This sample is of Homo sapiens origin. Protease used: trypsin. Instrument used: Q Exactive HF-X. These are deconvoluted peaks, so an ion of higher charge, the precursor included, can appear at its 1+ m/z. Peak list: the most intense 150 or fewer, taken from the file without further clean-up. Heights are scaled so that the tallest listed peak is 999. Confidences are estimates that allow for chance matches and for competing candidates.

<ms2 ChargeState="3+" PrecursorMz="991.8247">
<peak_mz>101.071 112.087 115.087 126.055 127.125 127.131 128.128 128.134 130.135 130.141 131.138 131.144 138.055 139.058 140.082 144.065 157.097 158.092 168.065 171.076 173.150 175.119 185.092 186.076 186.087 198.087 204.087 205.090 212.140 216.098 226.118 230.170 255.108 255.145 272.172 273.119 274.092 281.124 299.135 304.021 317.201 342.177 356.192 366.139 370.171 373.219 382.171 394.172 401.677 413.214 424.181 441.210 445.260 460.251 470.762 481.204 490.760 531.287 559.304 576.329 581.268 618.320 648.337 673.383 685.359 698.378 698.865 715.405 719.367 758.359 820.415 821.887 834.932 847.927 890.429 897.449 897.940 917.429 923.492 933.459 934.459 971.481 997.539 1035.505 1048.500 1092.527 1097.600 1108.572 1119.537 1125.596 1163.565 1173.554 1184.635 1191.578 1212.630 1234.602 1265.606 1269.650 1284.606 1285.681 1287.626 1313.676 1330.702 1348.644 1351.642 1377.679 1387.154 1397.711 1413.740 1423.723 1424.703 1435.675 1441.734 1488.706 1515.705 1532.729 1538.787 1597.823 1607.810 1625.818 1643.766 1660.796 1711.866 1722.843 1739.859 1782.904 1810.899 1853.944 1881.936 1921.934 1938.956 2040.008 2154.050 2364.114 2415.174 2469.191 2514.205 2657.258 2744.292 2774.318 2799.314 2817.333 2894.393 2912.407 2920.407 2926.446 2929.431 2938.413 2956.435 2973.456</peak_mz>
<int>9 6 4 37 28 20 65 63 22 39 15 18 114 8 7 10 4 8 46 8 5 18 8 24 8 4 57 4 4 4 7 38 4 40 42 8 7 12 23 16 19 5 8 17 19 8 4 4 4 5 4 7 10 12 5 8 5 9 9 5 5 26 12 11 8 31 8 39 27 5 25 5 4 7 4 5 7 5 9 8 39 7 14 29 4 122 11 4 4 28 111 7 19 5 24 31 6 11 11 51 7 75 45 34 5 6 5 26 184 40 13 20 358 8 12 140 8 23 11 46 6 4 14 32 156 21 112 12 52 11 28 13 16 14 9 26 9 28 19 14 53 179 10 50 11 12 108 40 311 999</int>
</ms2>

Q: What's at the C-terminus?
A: Arginine, written R.

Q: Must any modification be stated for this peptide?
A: Yes; a TMT 6/10/11-plex tag on the N-terminus.

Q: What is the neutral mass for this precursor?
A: 2972.452 Da, i.e. (m/z − 1.00728) × 3.

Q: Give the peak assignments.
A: y1 +R 175.119, y2 +P 272.172, y3 +T 373.219, y4 +S 460.251, y5 +A 531.287, y6 +S 618.320, y7 +T 719.367, y8 +T 820.415, y9 +N 934.459, y10 +T 1035.505, y11 +G 1092.527, y12 +A 1163.565, y13 +A 1234.602, y14 +N 1348.644, y15 +S 1435.675, y16 +P 1532.729, y17 +Q 1660.796, y24 2415.174, y26 +QN 2657.258, b1 +(tmt)-S 317.201, b2 +Q 445.260, b3 +N 559.304, b4 +R 715.405, b6 2+ +PQ 470.762, b7 +G 997.539, b8 +Q 1125.596, b9 +S 1212.630, b10 +T 1313.676, b11 +Q 1441.734, b12 +P 1538.787, b13 +S 1625.818, b14 +N 1739.859, b15 +A 1810.899, b16 +A 1881.936, b17 +G 1938.956, b18 +T 2040.008, b19 +N 2154.050, b23 2514.205, b25 2+ +ST 1351.642, y1-NH3 158.092, y2-NH3 255.145, y3-NH3 356.192, y9-NH3 917.429, y16-NH3 1515.705, y16-NH3 2+ 758.359, y17-NH3 1643.766, y17-H2O 2+ 821.887, b4-NH3 698.378, b6-NH3 923.492, b7-NH3 2+ 490.760, b8-NH3 1108.572, b10-H2O 2+ 648.337, b11-H2O 1423.723, b11-NH3 1424.703, b13-H2O 1607.810, b14-NH3 1722.843, b17-NH3 1921.934, b20-NH3 2+ 1119.537, a8 1097.600, a9 1184.635, a10 1285.681, a11 1413.740, a13 1597.823, a14 1711.866, a15 1782.904, a16 1853.944, parent 2973.456, int(PS-CO) 157.097, int(PS) 185.092, int(QG) 186.087, int(QS-H2O) 198.087, int(QS) 216.098, int(PQ) 226.118, int(GQS-H2O) 255.108, int(GQS) 273.119, int(PSN-H2O) 281.124, int(PSN) 299.135, int(PSNA) 370.171, int(PSNAA) 441.210, imm Q 101.071, imm R-NH3 112.087, tag ion 230.170, reporter ion 127.125, reporter ion 127.131, reporter ion 128.128, reporter ion 128.134, reporter ion 130.135, reporter ion 130.141, reporter ion 131.138, reporter ion 131.144

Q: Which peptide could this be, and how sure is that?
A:
1) (tmt)-SQNRPQGQSTQPSNAAGTNTTSASTPR (confidence 0.99)

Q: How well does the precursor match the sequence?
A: That is an error of +0.8 ppm, since the calculated m/z is 991.8239.

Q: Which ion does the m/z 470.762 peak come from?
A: m/z 470.762 = b6 2+; the first 6 residues (SQNRPQ), charge 2+.